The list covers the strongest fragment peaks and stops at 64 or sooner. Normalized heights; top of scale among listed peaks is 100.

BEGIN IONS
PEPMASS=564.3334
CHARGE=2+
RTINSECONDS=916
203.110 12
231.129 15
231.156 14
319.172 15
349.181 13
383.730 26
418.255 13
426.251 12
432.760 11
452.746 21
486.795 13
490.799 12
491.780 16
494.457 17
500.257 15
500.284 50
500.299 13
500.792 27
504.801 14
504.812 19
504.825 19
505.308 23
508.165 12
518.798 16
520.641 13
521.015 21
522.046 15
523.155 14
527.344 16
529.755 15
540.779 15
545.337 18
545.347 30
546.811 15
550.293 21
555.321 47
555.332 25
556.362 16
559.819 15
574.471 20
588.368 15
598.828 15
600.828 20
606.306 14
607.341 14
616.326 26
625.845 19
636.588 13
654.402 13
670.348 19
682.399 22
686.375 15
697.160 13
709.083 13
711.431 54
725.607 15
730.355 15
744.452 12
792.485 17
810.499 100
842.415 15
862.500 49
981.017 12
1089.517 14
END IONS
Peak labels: y5 545.337, y8 862.500, y9 2+ 500.284, b6 711.431, b7 810.499, b9 2+ 504.801, y9-NH3 2+ 491.780, b7-H2O 792.485, parent-H2O 2+ 555.332
Candidates, best first:
* KHFGIKVPTT	99%
Modifications: none; Elemental formula: C53H86N14O13; Bonds covered: 6 of 9; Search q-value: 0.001

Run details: Taxon: Mus musculus. Sample details: material: liver; extract: endogenous peptide extract. These are peptides measured without any protease digest. The experiment used timsTOF HT as its mass spectrometer.